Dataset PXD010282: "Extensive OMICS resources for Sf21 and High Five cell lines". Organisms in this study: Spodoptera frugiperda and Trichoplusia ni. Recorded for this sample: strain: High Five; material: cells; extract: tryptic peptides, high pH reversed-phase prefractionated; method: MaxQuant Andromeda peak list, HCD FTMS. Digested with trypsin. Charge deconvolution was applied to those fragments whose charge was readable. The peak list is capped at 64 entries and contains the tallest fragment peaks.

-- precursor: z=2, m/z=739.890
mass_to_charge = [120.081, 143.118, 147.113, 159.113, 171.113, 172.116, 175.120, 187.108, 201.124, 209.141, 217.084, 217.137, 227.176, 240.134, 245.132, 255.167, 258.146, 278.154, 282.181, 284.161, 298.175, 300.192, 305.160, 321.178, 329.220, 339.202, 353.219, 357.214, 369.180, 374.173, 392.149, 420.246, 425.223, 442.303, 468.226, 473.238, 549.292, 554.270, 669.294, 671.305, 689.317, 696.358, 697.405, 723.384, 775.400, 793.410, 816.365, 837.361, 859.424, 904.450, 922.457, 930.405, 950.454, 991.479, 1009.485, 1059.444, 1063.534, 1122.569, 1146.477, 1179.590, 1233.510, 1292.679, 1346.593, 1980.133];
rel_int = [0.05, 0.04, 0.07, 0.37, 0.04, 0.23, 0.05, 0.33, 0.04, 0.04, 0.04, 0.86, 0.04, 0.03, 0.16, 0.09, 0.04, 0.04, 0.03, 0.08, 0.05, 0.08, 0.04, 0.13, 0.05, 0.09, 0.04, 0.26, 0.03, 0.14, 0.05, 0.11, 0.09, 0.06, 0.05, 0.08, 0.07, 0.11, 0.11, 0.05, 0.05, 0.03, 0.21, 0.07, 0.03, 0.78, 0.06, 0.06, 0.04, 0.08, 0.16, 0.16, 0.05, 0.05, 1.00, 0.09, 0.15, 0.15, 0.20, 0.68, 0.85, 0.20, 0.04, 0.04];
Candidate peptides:
1) SVLGISEPFEVSSK: 0.99
Mods: none | Chemical formula: C66H107N15O23 | Order not shown by the fragments: S1-V2
Fragment assignments: 1009.485 (y9), 793.410 (y7), 1179.590 (y11), 159.113 (a2), 187.108 (b2), 357.214 (b4), 1292.679 (y12), 922.457 (y8), 1122.569 (y10), 374.173 (internal EPF), 321.178 (y3), 420.246 (y4), 339.202 (b4-H2O), 473.238 (internal PFEV), 300.192 (b3), 904.450 (y8-H2O), 549.292 (y5), 147.113 (y1), 991.479 (y9-H2O), 329.220 (a4), 120.081 (F immonium), 171.113 (internal LG), 258.146 (internal GIS), 143.118 (internal LG-CO), 201.124 (internal IS), 217.084 (internal SE), 696.358 (y6), 240.134 (internal GIS-H2O), 282.181 (b3-H2O), 775.400 (y7-H2O)